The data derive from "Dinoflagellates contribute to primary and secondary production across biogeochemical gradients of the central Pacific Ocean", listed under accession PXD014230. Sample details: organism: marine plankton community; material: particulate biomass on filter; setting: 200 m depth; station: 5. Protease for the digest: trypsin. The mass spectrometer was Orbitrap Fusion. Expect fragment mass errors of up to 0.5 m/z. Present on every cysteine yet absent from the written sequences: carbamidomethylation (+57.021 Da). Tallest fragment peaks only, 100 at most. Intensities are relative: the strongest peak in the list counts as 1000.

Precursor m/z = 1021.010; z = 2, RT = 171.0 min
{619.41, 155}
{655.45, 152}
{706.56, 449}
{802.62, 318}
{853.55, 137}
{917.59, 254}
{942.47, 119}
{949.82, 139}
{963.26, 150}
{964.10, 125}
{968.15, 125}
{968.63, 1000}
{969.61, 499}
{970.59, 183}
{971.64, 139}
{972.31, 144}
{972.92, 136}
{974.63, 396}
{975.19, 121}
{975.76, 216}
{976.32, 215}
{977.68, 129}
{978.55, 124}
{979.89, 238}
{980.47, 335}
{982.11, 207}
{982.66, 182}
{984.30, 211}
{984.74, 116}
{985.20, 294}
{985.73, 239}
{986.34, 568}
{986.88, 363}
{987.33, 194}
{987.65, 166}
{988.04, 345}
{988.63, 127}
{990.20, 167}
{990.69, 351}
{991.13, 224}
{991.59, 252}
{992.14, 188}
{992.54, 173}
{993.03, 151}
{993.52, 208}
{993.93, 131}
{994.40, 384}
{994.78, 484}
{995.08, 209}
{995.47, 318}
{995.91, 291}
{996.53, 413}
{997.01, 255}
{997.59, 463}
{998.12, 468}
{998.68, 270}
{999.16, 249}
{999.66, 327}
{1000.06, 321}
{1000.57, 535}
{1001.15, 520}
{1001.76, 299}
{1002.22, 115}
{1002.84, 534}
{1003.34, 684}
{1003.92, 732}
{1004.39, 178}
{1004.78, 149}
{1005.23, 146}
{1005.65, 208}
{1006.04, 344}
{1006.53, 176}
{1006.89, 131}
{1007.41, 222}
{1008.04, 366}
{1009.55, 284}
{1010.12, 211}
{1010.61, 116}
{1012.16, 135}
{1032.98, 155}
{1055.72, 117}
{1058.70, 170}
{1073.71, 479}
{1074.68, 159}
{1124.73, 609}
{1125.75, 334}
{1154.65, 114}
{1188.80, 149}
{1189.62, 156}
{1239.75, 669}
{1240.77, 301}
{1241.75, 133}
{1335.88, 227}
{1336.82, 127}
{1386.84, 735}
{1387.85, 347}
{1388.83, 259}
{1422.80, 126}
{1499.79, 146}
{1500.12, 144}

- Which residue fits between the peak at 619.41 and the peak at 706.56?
  The interval measures 87.15 and matches serine (S), residue mass 87.03.

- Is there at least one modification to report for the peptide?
  No, there is none to report.

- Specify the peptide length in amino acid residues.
  It has 18 residues.

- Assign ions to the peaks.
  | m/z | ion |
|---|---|
| 619.41 | y5 |
| 706.56 | y6 |
| 853.55 | y7 |
| 968.63 | y8 |
| 1124.73 | y10 |
| 1239.75 | y11 |
| 1386.84 | y12 |
| 1499.79 | y13 |
| 655.45 | b6 |
| 802.62 | b7 |
| 917.59 | b8 |
| 974.63 | b9 |
| 1073.71 | b10 |
| 1188.80 | b11 |
| 1335.88 | b12 |
| 1422.80 | b13 |
| 1055.72 | b10-H2O |
| 1012.16 | parent-H2O²⁺ |
| 969.61 | y8 iso1 |
| 1074.68 | b10 iso1 |
| 1125.75 | y10 iso1 |
| 1240.77 | y11 iso1 |
| 1336.82 | b12 iso1 |
| 1387.85 | y12 iso1 |

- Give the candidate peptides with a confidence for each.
  VEIEALFDGVDFSETLTR
Confidence in the match: very high